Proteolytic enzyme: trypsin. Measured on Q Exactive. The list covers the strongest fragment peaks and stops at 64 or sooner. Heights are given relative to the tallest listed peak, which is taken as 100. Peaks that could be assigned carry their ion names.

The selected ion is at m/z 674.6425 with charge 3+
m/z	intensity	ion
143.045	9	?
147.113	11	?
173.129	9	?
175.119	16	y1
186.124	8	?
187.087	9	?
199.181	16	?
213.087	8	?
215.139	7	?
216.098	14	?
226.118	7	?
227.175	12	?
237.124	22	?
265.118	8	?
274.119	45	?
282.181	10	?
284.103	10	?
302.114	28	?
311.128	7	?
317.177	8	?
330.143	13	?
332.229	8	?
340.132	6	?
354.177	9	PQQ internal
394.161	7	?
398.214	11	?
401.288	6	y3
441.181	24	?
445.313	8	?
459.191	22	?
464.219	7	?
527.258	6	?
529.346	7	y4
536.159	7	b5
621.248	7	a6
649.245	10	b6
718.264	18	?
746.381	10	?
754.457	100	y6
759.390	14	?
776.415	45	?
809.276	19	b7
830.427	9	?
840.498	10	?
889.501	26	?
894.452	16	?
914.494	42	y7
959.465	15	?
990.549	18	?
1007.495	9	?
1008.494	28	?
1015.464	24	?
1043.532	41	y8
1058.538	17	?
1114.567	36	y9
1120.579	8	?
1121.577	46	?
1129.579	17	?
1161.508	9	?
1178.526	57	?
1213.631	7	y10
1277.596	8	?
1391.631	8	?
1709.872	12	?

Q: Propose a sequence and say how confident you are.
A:
1) C(cam)TGC(cam)GIC(cam)VAEC(cam)PQQILR (99%)

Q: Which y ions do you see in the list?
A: y1, y3, y4, y6, y7, y8, y9 and y10.

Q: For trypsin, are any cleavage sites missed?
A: It has none.

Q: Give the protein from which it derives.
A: Ion-translocating oxidoreductase complex subunit B (rnfB, A0AAE6IX08, Treponema phagedenis), residues 170 to 186.

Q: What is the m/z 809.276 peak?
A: m/z 809.276 represents b7, namely the first 7 residues (CTGCGIC), charge 1+.